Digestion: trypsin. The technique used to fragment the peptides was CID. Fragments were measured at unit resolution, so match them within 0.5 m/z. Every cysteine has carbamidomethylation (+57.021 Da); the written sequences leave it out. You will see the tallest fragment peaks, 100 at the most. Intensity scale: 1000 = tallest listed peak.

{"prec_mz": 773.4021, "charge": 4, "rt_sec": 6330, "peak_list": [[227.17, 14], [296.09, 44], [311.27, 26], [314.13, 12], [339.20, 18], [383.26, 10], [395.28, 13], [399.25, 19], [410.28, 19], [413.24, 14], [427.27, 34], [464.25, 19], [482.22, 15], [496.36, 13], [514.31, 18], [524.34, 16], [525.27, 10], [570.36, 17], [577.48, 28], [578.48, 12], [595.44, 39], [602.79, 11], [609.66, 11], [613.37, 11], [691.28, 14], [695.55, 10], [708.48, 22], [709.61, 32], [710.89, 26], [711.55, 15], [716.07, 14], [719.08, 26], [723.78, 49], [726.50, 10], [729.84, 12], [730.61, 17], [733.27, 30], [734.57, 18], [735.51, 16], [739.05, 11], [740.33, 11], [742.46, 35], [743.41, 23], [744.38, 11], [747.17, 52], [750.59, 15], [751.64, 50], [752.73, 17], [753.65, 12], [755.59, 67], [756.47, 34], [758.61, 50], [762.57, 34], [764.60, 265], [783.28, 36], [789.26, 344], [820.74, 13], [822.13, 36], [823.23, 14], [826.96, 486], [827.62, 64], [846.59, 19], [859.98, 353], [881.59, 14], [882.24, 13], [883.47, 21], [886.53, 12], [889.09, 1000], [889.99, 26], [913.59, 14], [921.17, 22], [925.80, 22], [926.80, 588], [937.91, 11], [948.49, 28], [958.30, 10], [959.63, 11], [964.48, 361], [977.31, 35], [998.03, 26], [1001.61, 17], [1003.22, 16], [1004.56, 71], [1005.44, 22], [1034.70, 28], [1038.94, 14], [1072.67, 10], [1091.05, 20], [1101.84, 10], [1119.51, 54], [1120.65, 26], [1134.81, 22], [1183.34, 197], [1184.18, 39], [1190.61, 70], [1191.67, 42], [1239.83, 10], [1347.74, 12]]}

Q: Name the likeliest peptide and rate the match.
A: VTIISVIPSIDTGVCDAQTRRFNEEAAK - secure, 99%

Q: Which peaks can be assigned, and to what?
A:
y24+++ or y15-H2O++	889.09
y16++ or y25+++	926.80
y22+++ or b16-H2O++	826.96
y8	964.48
y23+++	859.98
y21+++	789.26
y21++	1183.34
b6-H2O	595.44
b4	427.27
y18++	1034.70
y12++	710.89
y20++	1134.81
b7-H2O	708.48